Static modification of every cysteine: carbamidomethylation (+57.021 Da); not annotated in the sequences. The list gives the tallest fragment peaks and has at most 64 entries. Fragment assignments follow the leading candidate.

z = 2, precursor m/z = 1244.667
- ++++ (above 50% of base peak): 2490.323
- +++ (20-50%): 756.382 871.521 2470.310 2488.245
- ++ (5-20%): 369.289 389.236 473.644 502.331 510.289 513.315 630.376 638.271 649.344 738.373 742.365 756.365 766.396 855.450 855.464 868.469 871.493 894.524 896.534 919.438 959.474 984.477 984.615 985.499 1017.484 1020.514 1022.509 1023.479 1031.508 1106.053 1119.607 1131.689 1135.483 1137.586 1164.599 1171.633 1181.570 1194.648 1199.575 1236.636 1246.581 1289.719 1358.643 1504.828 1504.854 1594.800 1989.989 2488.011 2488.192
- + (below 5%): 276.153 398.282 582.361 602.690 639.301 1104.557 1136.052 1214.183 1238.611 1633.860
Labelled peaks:
* 276.153 = y2 +EK
* 389.236 = y3 +L
* 502.331 = y4 +I
* 630.376 = y5 +Q
* 871.521 = y7 +LQ
* 984.615 = y8 +I
* 1131.689 = y9 +F
* 1504.828 = y14
* 1633.860 = y15 +E
* 756.382 = b7
* 855.450 = b8 +V
* 984.477 = b9 +E
* 1199.575 = b12 +GGT
* 738.373 = b7-H2O
* 1181.570 = b12-H2O
Proposed peptides:
1. LAVIDEDVEGGTSAFILQQILEK (prob. 99%)
PTMs: none; Elemental formula: C111H182N26O38; Theoretical neutral mass: 2487.3108 Da; Explained intensity: 24%; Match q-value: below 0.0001; Residues the ladder does not order: L1-D7, G10-T12, S13-A14, L17-Q18, E22-K23

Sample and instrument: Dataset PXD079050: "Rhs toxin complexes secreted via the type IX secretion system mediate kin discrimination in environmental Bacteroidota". The specimen is from Chryseobacterium nematophagum. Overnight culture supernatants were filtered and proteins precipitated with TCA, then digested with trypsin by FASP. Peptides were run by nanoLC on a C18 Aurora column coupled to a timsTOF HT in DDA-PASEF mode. Recorded for this sample: material: culture supernatant (secreted proteins); time: overnight culture; extract: TCA precipitation. Proteolysis: trypsin. These spectra were measured on timsTOF HT.